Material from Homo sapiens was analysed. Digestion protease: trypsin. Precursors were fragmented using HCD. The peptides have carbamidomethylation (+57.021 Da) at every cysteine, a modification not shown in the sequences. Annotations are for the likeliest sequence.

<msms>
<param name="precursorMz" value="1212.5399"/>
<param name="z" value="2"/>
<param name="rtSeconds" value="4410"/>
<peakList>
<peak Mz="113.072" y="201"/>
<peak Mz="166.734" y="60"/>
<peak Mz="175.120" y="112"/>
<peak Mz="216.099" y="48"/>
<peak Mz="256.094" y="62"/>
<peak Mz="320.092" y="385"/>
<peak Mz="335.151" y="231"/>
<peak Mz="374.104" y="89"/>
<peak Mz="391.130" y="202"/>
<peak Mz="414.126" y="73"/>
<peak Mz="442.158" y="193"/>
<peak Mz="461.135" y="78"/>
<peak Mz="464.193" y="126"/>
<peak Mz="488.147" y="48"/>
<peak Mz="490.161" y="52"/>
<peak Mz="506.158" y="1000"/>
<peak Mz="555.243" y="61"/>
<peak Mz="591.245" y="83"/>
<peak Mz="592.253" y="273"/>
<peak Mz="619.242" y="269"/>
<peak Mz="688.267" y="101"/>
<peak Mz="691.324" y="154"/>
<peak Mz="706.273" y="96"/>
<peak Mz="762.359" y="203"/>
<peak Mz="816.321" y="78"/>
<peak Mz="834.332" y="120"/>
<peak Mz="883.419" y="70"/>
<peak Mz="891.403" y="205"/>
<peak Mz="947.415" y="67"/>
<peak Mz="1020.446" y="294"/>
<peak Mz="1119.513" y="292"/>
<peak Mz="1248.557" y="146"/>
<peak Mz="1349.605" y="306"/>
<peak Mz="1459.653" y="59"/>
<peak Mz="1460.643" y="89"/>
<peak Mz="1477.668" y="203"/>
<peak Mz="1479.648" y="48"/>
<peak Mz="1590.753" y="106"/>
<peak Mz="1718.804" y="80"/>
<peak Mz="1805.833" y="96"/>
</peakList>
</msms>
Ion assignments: {"175.120": "y1", "335.151": "y2", "464.193": "y3", "592.253": "y4", "691.324": "y5", "762.359": "y6", "891.403": "y7", "1020.446": "y8", "1119.513": "y9", "1248.557": "y10", "1805.833": "y15", "391.130": "b3", "506.158": "b4", "619.242": "b5", "488.147": "b4-H2O", "591.245": "a5", "216.099": "int QS"}
Putative IDs:
1. (carb)-MESDLTQLQSEVEEAVQECR (secure, 99%)
Modifications: carbamylation on the N-terminus; Error: +3.0 ppm; Share of listed intensity explained: 59%; Bond coverage: 13 of 19; Protein: Myosin-6 (MYH6, P13533); Species: Homo sapiens; Residues whose order the peaks leave open: M1-S3, T6-S10